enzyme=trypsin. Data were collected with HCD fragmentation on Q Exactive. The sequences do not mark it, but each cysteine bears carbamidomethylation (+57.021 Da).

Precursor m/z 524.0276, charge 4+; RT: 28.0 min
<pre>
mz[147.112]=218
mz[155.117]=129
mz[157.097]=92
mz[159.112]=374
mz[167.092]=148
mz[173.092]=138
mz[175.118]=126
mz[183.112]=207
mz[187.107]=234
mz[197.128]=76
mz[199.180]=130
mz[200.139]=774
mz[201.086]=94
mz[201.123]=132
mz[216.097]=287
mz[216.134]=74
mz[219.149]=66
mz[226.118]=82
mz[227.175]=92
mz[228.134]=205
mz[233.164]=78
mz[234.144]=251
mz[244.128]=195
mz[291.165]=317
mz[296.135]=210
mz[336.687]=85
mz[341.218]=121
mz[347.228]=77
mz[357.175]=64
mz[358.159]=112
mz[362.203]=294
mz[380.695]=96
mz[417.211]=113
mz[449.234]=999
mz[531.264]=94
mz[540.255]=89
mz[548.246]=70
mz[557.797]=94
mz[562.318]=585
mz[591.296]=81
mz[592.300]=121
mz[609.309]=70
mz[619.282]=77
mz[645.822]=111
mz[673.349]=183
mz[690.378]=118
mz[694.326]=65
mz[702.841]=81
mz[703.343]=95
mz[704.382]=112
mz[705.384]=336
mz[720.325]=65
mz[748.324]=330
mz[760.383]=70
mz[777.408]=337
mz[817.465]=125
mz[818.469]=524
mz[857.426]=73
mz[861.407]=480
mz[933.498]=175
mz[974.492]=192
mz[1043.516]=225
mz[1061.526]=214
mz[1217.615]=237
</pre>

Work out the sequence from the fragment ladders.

For the precursor at m/z 524.0276 in charge state 4+, the neutral mass is 2092.081 Da.

Reading the y ions from the C-terminus, with water plus a proton (19.018) as the start:
y1 147.112: +128.094 = K
y2 234.144: +87.032 = S
y3 291.165: +57.021 = G
y4 362.203: +71.038 = A
y5 449.234: +87.031 = S
y6 562.318: +113.084 = L/I
y7 690.378: +128.060 = Q
y8 777.408: +87.030 = S
y(n) 933.498: +156.090 = possibly R, or G + V
Delta mass, final y ion to intact peptide (MH+): 1159.59 = a gap of unknown composition

b series, reading in from the N-terminus, initial value a proton (1.007):
b2 201.086: +200.079 = possibly A + E
b(n) 619.282: +418.196 = a gap of unknown composition
b(n) 748.324: +129.042 = E
b(n) 861.407: +113.083 = L/I
b(n) 974.492: +113.085 = L/I
b(n) 1061.526: +87.034 = S
b(n) 1217.615: +156.089 = possibly R, or G + V

Given the precursor mass, the b ion at 1061.526 and the y ion at 933.498 break bonds that are 99.07 apart: V
Given the precursor mass, the b ion at 1217.615 and the y ion at 933.498 break bonds that are 57.02 apart: G
Given the precursor mass, the b ion at 1217.615 and the y ion at 777.408 break bonds that are 99.07 apart: V

Together the steps give [200.079][418.196]ELLSVGVSQLSAGSK, with each open stretch written as its mass. L = Leu or Ile.

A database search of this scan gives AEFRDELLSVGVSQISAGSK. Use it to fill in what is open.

AE weighs 200.080, for the gap of 200.079.
FRD weighs 418.196, for the gap of 418.196.
Whole peptide: calculated 2092.080 Da, measured 2092.081.

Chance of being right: 99%
Peak annotations:
147.112 y1
157.097 internal VG
159.112 internal SV-CO
173.092 a2
183.112 internal LS-H2O
187.107 internal SV
199.180 internal LL-CO
201.086 b2
201.123 internal LS
216.097 internal SQ
216.134 y2-H2O
226.118 internal SVG-H2O
227.175 internal LL
234.144 y2
244.128 internal SVG
291.165 y3
336.687 y7-H2O++
358.159 internal DEL
362.203 y4
380.695 y8-NH3++
449.234 y5
531.264 b9++
548.246 internal EFRD
562.318 y6
609.309 b11++
619.282 b5
673.349 y7-NH3
690.378 y7
720.325 a6
748.324 b6
760.383 y8-NH3
777.408 y8
861.407 b7
933.498 y10
974.492 b8
1043.516 b9-H2O
1061.526 b9
1217.615 b11